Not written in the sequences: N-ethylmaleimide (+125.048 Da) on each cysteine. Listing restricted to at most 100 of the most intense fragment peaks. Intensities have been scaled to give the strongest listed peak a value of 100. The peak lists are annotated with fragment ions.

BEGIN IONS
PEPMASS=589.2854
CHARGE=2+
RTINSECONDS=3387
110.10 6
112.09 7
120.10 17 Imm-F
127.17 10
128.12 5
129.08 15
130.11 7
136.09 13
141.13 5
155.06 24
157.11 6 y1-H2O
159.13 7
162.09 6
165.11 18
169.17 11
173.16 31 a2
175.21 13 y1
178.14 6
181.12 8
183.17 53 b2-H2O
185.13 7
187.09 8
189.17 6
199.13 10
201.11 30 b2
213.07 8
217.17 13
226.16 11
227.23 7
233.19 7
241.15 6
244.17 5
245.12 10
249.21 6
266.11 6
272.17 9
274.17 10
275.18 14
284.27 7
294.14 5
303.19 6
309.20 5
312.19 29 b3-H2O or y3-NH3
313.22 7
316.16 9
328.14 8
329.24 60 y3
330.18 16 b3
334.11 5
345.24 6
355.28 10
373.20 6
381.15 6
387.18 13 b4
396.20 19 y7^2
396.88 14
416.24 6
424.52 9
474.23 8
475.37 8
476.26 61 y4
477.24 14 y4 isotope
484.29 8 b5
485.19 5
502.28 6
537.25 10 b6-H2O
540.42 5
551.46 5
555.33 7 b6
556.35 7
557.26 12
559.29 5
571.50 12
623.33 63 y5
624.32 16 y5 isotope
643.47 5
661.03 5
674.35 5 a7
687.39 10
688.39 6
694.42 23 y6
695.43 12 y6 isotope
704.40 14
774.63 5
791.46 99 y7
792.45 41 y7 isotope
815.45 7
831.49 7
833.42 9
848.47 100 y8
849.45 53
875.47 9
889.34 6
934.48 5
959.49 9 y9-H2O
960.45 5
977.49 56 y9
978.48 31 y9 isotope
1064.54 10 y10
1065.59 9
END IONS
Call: (ac)-ASEGPAFFPGR
Chance of being right: 85%
Next best: none in contention
Calculated mass: 1176.5564 Da | Error: -0.1 ppm | Intensity explained: 58% | Bonds covered: 9 of 10 | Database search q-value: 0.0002 | Protein: Phenylalanine--tRNA ligase beta subunit (FARSB, Q9NSD9) | Residues: 537-547 | Protein's organism: Homo sapiens | Measured neutral mass: 1176.556 Da | Order not fixed by the main ion series: P9-G10

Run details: Species in the dataset: Homo sapiens and Mus musculus. Sample details: extract: in-gel tryptic digest. The proteins underwent trypsin digestion. MS instrument: Orbitrap Fusion Lumos | fragmentation: HCD. Low-resolution MS/MS; allow 0.5 m/z on fragment masses.